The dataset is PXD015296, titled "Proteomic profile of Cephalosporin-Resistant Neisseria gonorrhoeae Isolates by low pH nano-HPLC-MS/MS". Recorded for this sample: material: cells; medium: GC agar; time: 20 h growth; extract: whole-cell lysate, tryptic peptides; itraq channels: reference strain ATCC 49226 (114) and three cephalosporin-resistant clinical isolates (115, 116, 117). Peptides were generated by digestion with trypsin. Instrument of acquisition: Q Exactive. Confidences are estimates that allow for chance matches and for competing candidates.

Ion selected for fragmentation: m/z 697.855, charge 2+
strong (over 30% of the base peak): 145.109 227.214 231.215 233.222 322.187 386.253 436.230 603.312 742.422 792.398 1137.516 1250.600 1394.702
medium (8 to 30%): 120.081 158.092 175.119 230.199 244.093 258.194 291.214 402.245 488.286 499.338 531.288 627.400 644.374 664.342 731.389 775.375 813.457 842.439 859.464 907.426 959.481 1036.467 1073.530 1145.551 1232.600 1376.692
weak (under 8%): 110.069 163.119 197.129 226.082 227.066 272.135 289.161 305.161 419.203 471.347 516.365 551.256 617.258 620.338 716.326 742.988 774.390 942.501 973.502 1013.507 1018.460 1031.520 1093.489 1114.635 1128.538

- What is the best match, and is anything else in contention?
  (itraq4)-LTEDQLN(deam)NFR
Certainty: 99%

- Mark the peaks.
  120.081 Imm-F, 145.109 intact tag, 158.092 y1-NH3+, 175.119 y1+, 230.199 a1+, 258.194 b1+, 305.161 y2-NH3+, 322.187 y2+, 419.203 y3-NH3+, 436.230 y3+, 488.286 b3+, 551.256 y4+, 603.312 b4+, 664.342 y5+, 775.375 y6-NH3+, 792.398 y6+, 907.426 y7+, 959.481 b7+, 1018.460 y8-H2O+, 1036.467 y8+, 1073.530 b8+, 1137.516 y9+, 1394.702 parent+

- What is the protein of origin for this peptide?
  Pyruvate dehydrogenase E1 component (aceE, A0A1D3IEW3), residues 156 to 165 (not unique: other genes encoding it, 1).

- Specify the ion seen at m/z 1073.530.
  mz=1073.530; ion=b8+; description=the first 8 residues (LTEDQLNN), charge 1+